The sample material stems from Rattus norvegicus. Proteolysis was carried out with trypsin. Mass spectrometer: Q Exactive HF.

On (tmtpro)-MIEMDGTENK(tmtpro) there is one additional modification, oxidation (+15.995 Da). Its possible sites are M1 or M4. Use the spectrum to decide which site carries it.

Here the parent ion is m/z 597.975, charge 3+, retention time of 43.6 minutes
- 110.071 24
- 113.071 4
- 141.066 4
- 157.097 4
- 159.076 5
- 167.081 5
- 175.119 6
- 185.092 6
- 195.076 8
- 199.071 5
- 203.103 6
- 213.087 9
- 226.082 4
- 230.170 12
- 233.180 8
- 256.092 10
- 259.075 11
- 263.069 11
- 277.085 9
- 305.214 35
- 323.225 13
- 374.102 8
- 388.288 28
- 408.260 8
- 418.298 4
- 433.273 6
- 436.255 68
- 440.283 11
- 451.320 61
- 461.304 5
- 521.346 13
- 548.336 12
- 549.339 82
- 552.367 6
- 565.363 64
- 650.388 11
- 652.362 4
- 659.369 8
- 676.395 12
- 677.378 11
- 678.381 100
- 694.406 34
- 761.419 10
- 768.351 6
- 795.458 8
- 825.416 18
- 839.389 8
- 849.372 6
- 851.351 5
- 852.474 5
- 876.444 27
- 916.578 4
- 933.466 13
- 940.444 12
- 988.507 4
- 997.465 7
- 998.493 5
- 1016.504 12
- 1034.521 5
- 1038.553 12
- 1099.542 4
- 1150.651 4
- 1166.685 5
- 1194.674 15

Putting the modification on M4 matches b1 at 436.255, b2 at 549.339 and b3 at 678.381; putting it on M1 does not. So it is M4: (tmtpro)-MIEM(ox)DGTENK(tmtpro).

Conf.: 99%
Interpreted peaks: b3 at 678.381 | b2 at 549.339 | b1 at 436.255 | y2 at 565.363 | y1 at 451.320 | tag ion at 305.214 | y3 at 694.406 | b5-CH4SO at 876.444 | b4 at 825.416 | b6-CH4SO at 933.466 | a2 at 521.346 | y3-H2O at 676.395 | y2-NH3 at 548.336 | b5 at 940.444 | internal M(ox)D at 263.069 | internal EM(ox)-H2O at 259.075 | a3 at 650.388 | y3-NH3 at 677.378 | b4-CH4SO at 761.419 | internal EM(ox) at 277.085 | a1 at 408.260 | y4 at 795.458 | b6 at 997.465 | b7-CH4SO at 1034.521 | internal GT at 159.076 | y5 at 852.474 | internal GT-H2O at 141.066